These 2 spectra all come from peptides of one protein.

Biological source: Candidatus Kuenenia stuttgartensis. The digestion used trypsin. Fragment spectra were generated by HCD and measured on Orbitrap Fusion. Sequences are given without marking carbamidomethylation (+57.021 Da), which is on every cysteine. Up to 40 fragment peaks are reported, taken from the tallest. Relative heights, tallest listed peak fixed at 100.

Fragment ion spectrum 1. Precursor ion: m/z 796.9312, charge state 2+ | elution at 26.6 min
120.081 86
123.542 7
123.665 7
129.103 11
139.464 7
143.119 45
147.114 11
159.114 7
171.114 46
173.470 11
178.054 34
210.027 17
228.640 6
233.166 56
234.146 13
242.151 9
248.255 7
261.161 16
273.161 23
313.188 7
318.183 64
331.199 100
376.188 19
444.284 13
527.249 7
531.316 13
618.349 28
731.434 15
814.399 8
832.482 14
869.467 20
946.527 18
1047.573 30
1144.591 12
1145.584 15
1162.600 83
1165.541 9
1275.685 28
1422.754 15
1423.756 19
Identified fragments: 147.114 = y1, 234.146 = y2, 331.199 = y3, 444.284 = y4, 531.316 = y5, 618.349 = y6, 731.434 = y7, 832.482 = y8, 946.527 = y9, 1047.573 = y10, 1162.600 = y11, 1275.685 = y12, 1422.754 = y13, 171.114 = b2, 318.183 = b3, 129.103 = y1-H2O, 313.188 = y3-H2O, 1144.591 = y11-H2O, 1145.584 = y11-NH3, 143.119 = a2, 233.166 = internal FI-CO, 261.161 = internal FI, 376.188 = internal FID, 120.081 = imm. F, 1423.756 = y13 iso1
Possible peptides:
1. AVFIDTNTLSSLPSK 0.99

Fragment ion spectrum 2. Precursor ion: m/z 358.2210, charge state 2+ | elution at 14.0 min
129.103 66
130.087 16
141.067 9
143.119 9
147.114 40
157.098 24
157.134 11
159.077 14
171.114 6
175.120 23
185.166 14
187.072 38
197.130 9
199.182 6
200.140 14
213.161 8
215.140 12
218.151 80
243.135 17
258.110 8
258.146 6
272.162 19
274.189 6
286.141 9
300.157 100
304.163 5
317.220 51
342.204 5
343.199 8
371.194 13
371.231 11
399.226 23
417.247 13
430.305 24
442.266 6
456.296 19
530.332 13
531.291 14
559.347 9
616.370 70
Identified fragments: 147.114 = y1, 218.151 = y2, 317.220 = y3, 430.305 = y4, 559.347 = y5, 616.370 = y6, 157.098 = b2, 286.141 = b3, 399.226 = b4, 130.087 = y1-NH3, 200.140 = y2-H2O, 129.103 = a2, 258.146 = a3, 371.231 = a4, 143.119 = internal VA-CO, 159.077 = internal GE-CO, 171.114 = internal VA, 185.166 = internal IV-CO, 187.072 = internal GE, 213.161 = internal IV, 215.140 = internal EI-CO, 243.135 = internal EI, 300.157 = internal GEI, 342.204 = internal EIV
Possible peptides:
1. VGEIVAK 0.99

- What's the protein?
  3-dehydroquinate synthase (aroB, Q1PVR9, Kuenenia stuttgartiensis).

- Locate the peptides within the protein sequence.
  VGEIVAK (25-31), AVFIDTNTLSSLPSK (163-177).

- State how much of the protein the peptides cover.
  Sequence coverage is 6% (22 of 362 residues).